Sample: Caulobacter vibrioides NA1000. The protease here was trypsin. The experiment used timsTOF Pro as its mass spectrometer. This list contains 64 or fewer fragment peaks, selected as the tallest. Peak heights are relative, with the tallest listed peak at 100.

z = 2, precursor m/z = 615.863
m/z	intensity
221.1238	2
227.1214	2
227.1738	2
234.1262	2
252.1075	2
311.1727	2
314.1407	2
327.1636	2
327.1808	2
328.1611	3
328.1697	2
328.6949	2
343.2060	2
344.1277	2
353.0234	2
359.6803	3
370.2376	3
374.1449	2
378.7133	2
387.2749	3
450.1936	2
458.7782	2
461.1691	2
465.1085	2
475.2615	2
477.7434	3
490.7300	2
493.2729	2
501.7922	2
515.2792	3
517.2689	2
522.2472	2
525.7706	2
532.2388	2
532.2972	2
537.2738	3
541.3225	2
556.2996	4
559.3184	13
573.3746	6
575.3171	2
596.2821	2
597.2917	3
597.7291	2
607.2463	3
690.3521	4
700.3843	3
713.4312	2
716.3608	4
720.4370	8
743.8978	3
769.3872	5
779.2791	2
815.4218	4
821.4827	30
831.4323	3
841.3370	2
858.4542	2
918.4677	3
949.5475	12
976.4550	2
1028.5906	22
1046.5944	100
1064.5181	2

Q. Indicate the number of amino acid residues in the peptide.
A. It contains 11 residues.

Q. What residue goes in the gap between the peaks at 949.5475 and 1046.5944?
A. With a residue mass of 97.0528, proline (P) matches the gap of 97.0469.

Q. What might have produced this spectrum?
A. IAPQTFSVLVR [99%]

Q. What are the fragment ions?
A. 387.27 y(3) +LVR; 573.37 y(5) +SV; 720.44 y(6) +F; 821.48 y(7) +T; 949.55 y(8) +Q; 1046.59 y(9) +P; 559.32 y(10)++ +A; 370.24 y(3)-NH3; 1028.59 y(9)-H2O; 493.27 b(5)-H2O; 327.16 int PQT

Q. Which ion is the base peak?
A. m/z 1046.5944 is assigned as y(9), that is, the last 9 residues (PQTFSVLVR), charge 1+.

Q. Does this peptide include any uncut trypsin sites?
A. Count: 0.

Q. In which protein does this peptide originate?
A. 2'-deoxycytidine 5'-triphosphate deaminase (CCNA_02320, A0A0H3C8S3), residues 145 to 155.

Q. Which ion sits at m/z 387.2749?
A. m/z 387.2749 is labelled y(3), which refers to the last 3 residues (LVR), charge 1+.